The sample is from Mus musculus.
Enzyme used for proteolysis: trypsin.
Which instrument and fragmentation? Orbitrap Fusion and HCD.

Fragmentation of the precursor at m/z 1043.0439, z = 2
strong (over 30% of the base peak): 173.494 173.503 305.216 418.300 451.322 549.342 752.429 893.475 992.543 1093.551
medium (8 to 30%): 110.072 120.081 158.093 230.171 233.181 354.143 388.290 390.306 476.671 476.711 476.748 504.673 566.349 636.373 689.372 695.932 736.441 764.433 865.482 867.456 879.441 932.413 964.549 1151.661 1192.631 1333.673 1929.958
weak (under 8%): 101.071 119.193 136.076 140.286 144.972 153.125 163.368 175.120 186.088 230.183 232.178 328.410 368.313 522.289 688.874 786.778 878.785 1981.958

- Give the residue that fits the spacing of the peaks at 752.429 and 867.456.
  Delta = 115.027; match: aspartate (D) (residue mass 115.027).

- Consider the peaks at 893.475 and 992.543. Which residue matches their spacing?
  The observed gap, 99.068, agrees with the residue mass of valine (V), 99.068.

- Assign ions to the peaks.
  101.071 = immonium Q | 305.216 = cleaved tag | 390.306 = a1+ | 418.300 = b1+ | 451.322 = y1+ | 549.342 = b2+ | 566.349 = y2+ | 636.373 = b3+ | 736.441 = a4+ | 752.429 = y3+ | 764.433 = b4+ | 865.482 = a5+ | 867.456 = y4+ | 893.475 = b5+ | 964.549 = a6+ | 992.543 = b6+ | 1093.551 = y6+ | 1192.631 = y7+ | 1333.673 = b9+

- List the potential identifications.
  (+304.21)-LMSQEVPEDWDK(+304.21), probability 99%